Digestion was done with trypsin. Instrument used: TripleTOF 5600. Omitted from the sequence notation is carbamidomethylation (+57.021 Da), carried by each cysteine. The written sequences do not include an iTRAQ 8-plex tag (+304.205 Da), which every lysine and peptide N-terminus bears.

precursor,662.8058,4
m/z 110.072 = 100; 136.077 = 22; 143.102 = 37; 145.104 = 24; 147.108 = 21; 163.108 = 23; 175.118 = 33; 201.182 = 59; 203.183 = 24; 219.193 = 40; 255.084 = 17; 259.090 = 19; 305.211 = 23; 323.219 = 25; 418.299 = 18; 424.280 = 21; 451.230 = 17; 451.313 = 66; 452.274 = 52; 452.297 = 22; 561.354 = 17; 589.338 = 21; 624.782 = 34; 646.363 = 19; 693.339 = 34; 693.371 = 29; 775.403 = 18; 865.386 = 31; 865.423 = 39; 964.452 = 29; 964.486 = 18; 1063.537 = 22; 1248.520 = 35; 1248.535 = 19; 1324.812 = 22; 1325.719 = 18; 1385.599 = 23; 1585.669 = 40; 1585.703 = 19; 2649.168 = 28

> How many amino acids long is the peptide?
It has 20 residues.

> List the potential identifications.
FHGENEDDHAEVVGDLEFER
Estimated confidence: almost certain

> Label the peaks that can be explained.
110.072 [H immonium], 452.274 [b1], 1585.669 [b11], 624.782 [b8++], 175.118 [y1], 305.211 [whole tag], 1385.599 [b9], 1063.537 [y9], 424.280 [a1], 589.338 [b2], 646.363 [b3], 1248.535 [b8], 964.486 [y8], 775.403 [b4], 451.230 [y3], 561.354 [a2]

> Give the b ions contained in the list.
b1, b2, b3, b4, b8, b9 and b11.

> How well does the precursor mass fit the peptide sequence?
The deviation from the calculated m/z of 662.8096 is -5.8 ppm.

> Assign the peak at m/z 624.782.
It is b8++ at m/z 624.782: the first 8 residues (FHGENEDD), charge 2+.

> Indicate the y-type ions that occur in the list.
y1, y3, y8 and y9.